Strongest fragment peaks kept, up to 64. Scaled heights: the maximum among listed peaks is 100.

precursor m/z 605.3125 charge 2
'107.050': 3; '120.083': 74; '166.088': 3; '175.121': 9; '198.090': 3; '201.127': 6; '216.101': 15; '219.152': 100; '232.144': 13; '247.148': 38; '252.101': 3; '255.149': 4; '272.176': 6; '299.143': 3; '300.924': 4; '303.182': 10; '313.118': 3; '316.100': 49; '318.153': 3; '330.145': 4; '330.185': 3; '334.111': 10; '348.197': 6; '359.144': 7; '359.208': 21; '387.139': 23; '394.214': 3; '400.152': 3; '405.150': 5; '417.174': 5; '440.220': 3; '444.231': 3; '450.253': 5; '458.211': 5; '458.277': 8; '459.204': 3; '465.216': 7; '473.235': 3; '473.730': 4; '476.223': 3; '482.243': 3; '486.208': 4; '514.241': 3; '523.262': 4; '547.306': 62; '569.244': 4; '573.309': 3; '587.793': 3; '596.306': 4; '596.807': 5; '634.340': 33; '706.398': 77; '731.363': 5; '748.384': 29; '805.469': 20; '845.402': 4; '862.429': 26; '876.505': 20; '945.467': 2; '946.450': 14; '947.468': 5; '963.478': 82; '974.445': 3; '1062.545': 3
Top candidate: FVTNNSPFAGR (prob. 0.99)
Modifications: none
Formula: C54H80N16O16
Calculated monoisotopic mass: 1208.5938 Da
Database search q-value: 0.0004
From protein: Large ribosomal subunit assembly factor BipA (typA, A0A1D2L7H3)
Species: Brochothrix thermosphacta
Measured neutral mass: 1208.610 Da
Order taken from the database: none
Explained peaks:
- y1+, 175.12
- y2+, 232.14
- y3+, 303.18
- y4+, 450.25
- y5+, 547.31
- y6+, 634.34
- y7+, 748.38
- y8+, 862.43
- y9+, 963.48
- y9++, 482.24
- y10+, 1062.55
- b2+, 247.15
- b3+, 348.20
- y7-NH3+, 731.36
- y8-NH3+, 845.40
- y9-H2O+, 945.47
- y9-NH3+, 946.45
- y9-H2O++, 473.24
- y9-NH3++, 473.73
- y10-NH3++, 523.26
- b3-H2O+, 330.19
- b4-H2O+, 444.23
- a2+, 219.15
- parent-H2O++, 596.31
- internal TN-H2O, 198.09
- internal VT, 201.13
- internal TN, 216.10
- internal TNN, 330.15
- imm. F, 120.08
- parent-H2O++ isotope, 596.81

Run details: Protease: trypsin. The spectra come from Q Exactive HF-X, and fragmentation was by HCD.